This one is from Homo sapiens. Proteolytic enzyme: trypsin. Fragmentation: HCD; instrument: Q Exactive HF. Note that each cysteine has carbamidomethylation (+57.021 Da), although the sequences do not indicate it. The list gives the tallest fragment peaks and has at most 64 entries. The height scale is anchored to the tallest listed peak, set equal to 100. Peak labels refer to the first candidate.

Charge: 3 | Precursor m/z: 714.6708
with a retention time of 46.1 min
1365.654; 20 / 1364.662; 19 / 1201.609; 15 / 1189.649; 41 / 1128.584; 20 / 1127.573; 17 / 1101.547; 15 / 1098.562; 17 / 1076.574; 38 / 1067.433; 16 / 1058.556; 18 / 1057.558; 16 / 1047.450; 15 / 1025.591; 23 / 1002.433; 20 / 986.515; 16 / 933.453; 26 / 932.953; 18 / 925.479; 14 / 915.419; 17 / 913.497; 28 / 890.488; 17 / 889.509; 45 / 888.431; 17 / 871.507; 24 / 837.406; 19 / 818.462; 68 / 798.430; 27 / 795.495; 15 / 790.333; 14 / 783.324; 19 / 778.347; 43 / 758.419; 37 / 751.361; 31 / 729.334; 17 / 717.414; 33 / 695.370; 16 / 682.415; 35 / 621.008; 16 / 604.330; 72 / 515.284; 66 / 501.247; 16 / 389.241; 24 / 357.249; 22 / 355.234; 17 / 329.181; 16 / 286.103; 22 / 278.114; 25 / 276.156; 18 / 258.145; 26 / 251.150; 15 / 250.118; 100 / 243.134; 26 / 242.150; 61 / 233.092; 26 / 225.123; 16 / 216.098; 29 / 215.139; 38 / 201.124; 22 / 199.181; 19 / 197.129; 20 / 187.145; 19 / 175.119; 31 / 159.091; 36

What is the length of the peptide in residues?
It has 17 residues.

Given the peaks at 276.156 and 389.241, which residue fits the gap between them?
The two peaks differ by 113.085; this matches leucine or isoleucine (L/I), residue mass 113.084.

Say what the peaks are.
159.091: imm(W)
250.118: a2
258.145: y2-H2O
276.156: y2
278.114: b2
329.181: ISQ internal
389.241: y3
501.247: SYLH internal
604.330: y5
717.414: y6
751.361: y12++
778.347: b6
818.462: y7
889.509: y8
932.953: y15++
933.453: y15++ iso1
1057.558: y9-H2O
1058.556: y9-NH3
1067.433: b8
1364.662: y11
1365.654: y11 iso1

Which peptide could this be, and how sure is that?
NYSYLHCEWATISQLEK, probability 0.99